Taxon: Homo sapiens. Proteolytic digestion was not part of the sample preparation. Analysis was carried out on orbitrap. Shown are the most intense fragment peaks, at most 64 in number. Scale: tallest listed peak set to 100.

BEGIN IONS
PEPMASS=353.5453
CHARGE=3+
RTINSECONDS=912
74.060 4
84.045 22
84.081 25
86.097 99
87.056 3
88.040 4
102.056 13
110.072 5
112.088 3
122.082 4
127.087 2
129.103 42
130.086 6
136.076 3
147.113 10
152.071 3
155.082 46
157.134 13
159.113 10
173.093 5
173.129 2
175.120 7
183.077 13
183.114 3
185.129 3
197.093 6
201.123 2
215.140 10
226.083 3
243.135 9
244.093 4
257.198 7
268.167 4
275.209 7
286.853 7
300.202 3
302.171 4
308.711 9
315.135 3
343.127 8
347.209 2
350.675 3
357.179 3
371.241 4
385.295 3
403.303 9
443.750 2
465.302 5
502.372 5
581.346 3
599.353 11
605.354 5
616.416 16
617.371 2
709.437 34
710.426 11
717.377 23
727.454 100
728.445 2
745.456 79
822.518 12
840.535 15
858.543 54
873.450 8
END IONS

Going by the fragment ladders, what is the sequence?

The neutral mass is 1057.614 Da for the 3+ precursor at m/z 353.5453.

y-ion series, C-terminus onward, starting at 19.018 (water plus a proton):
y1 147.113: +128.095 = K
y2 275.209: +128.096 = K
y3 403.303: +128.094 = K
y4 502.372: +99.069 = V
y5 616.416: +114.044 = N
y6 745.456: +129.040 = E
y7 858.543: +113.087 = L/I
Intact peptide (MH+) less the final y ion: 200.08 = possibly A + E, or C + P

These singly charged ions give only part of the sequence: (200.08 Da)LENVKKK. L = Leu or Ile.

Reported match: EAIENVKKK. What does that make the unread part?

The gap of 200.08 is EA, calculated 200.080.
Its calculated mass is 1057.613 Da, and the precursor gives 1057.614.

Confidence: confident, 99%
Peak assignments: 74.060: y_1++, 84.045: immonium E-H2O, 84.081: immonium K-NH3, 86.097: immonium L/I, 87.056: immonium N, 102.056: a_1, 129.103: y_1-H2O, 130.086: y_1-NH3, 147.113: y_1, 157.134: int. AI-CO, 173.093: a_2, 183.077: b_2-H2O, 185.129: int. AI, 215.140: int. IE-CO, 226.083: int. EN-H2O, 243.135: int. IE, 244.093: int. EN, 257.198: y_2-H2O, 275.209: y_2, 286.853: y_7+++, 300.202: y_5-NH3++, 308.711: y_5++, 357.179: int. IEN, 385.295: y_3-H2O, 403.303: y_3, 502.372: y_4, 616.416: y_5, 727.454: y_6-H2O, 745.456: y_6, 840.535: y_7-H2O, 858.543: y_7